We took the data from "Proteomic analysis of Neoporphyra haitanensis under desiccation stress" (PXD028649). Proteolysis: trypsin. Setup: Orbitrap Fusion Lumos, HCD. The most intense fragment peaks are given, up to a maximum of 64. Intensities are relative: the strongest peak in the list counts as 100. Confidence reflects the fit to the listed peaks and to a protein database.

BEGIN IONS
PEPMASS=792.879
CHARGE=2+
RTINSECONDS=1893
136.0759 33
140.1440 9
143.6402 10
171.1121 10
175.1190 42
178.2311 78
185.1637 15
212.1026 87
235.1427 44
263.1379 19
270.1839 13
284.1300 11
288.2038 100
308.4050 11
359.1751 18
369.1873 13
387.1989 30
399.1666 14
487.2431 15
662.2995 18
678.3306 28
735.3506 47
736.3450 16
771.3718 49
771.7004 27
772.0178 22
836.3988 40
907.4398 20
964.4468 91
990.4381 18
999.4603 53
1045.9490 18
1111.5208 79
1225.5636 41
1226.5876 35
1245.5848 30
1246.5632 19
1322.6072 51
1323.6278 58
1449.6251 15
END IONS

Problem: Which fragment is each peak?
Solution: 175.1190 is y1 +R, 387.1989 is y3 +PD, 735.3506 is y6 +GYQ, 836.3988 is y7 +T, 964.4468 is y9 +GA, 1111.5208 is y10 +F, 1225.5636 is y11 +N, 1322.6072 is y12 +P, 263.1379 is b2 +YV, 678.3306 is b6, 907.4398 is b9 +ATG, 369.1873 is y3-H2O, 235.1427 is a2, 212.1026 is internal PN, 359.1751 is internal PNF, 136.0759 is Imm-Y

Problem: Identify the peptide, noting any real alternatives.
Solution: YVPNFGATGYQPDR (99%)

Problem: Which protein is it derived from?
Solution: Uncharacterized protein (I4F81_008753, A0ACC3C8N7, Pyropia yezoensis), residues 155 to 168.

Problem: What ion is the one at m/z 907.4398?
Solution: The peak at m/z 907.4398 is the ion b9, which here means the first 9 residues (YVPNFGATG), charge 1+.

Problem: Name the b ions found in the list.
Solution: b2, b6 and b9.

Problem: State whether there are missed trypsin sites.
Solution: Missed cleavages: none.